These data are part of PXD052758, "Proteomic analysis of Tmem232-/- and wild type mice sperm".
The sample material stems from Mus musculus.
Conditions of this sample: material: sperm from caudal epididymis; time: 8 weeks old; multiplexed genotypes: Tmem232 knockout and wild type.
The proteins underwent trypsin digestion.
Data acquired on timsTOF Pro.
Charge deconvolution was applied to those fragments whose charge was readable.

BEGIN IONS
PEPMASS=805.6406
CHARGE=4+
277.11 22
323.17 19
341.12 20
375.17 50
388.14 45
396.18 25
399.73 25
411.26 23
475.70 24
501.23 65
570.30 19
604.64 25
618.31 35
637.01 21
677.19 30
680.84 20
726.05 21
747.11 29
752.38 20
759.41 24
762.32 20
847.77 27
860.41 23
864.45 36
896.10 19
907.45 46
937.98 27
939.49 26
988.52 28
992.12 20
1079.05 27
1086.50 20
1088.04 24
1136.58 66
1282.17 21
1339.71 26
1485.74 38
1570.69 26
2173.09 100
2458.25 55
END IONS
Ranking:
1. DSGQLC(+57.02)TWVGELFLELHN(+0.98)GTYTTHAQLK | 45%
Observed mass: 3218.533 Da
Assigned peaks:
399.73,y(7)^2+
2173.09,y(19)
1136.58,y(20)^2+
2458.25,y(21)
388.14,b(4)
501.23,b(5)
762.32,b(7)
375.17,internal-LC(+57.02)T